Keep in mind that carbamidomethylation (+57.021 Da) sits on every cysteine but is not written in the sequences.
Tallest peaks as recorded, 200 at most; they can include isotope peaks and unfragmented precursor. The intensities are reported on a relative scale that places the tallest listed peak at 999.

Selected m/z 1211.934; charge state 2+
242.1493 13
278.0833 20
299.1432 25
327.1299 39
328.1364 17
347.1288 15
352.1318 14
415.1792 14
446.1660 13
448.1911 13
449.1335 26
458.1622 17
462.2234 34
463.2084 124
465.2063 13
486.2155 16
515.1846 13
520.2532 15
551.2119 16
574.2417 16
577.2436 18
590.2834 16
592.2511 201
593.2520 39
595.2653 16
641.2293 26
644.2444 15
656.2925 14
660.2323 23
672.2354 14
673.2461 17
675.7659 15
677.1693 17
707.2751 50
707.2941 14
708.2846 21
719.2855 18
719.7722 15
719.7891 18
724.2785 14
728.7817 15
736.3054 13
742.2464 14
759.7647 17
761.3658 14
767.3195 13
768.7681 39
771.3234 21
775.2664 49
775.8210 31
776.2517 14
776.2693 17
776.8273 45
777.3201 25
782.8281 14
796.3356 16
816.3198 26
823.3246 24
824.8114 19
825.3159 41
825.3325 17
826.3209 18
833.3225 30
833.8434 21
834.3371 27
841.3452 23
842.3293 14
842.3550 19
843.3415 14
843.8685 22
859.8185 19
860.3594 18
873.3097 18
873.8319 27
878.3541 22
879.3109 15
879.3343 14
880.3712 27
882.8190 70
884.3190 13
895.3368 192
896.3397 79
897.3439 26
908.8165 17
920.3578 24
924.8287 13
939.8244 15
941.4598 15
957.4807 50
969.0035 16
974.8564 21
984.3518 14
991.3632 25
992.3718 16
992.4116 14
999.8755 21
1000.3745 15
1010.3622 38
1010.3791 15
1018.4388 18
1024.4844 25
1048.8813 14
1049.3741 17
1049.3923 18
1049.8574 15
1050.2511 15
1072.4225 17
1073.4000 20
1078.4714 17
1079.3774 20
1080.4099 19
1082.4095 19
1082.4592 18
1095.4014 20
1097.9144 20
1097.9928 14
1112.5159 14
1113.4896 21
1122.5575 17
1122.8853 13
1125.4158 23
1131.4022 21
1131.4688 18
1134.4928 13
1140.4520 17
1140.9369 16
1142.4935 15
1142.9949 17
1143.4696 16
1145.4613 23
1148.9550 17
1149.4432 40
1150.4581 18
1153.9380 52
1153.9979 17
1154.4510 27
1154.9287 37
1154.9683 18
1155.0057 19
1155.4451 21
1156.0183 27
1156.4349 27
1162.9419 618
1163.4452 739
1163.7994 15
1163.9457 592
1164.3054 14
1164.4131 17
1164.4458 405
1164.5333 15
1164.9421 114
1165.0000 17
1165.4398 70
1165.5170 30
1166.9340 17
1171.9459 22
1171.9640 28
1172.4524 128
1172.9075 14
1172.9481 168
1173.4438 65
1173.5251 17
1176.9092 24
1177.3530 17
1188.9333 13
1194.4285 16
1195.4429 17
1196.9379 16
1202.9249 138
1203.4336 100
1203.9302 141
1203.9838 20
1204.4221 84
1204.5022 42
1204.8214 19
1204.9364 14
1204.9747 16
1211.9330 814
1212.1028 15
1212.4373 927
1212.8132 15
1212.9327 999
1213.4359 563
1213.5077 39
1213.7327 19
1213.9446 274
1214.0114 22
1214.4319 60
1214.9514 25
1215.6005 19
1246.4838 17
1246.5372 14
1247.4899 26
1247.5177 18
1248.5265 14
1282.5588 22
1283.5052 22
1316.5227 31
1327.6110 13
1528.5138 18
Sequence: YYMSDDISRDS[Phospho]DGMDEQCR (prob. 99%)
Modified residues: phosphorylation on S11; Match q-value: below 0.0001; Protein: Transcriptional regulator ATRX (ATRX, P46100)
Fragment assignments:
1212.9327 precursor++ iso2
1212.4373 precursor++ iso1
1211.9330 precursor++
1163.4452 precursor-H3PO4++ iso1
1162.9419 precursor-H3PO4++
1163.9457 precursor-H3PO4++ iso2
1213.4359 precursor++ iso3
1164.4458 precursor-H3PO4++ iso3
592.2511 y4
895.3368 y7
1203.9302 precursor-H2O++ iso2
1202.9249 precursor-H2O++
463.2084 y3
1203.4336 precursor-H2O++ iso1
1204.4221 precursor-H2O++ iso3
896.3397 y7 iso1
707.2751 y5
775.2664 b6
593.2520 y4 iso1
327.1299 b2
1010.3622 y8
775.8210 y13-H3PO4++
833.3225 y14-H3PO4++
449.1335 MSDD internal
1247.4899 b10 iso1
897.3439 y7 iso2
299.1432 a2
660.2323 b5
974.8564 y16-NH3++
999.8755 y17-H3PO4++
708.2846 y5 iso1
1079.3774 y9-H3PO4
824.8114 y13++
1528.5138 b12
719.2855 y12-H3PO4++
719.7891 y12-H3PO4++ iso1
1131.4688 b9
873.3097 y14-H2O++
1049.3923 y17++ iso1
328.1364 b2 iso1
1246.4838 b10
776.2693 b6 iso1
759.7647 y12-NH3++
1049.3741 y17++ iso1
1177.3530 y9
574.2417 y4-H2O
1194.4285 y10-H3PO4
939.8244 y15++
1000.3745 y17-H3PO4++ iso1
675.7659 y11-H3PO4++
1048.8813 y17++

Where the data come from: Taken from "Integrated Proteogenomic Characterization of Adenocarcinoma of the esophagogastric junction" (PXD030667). Material from Homo sapiens was analysed. Cleaved with trypsin. The mass spectrometer was autoflex.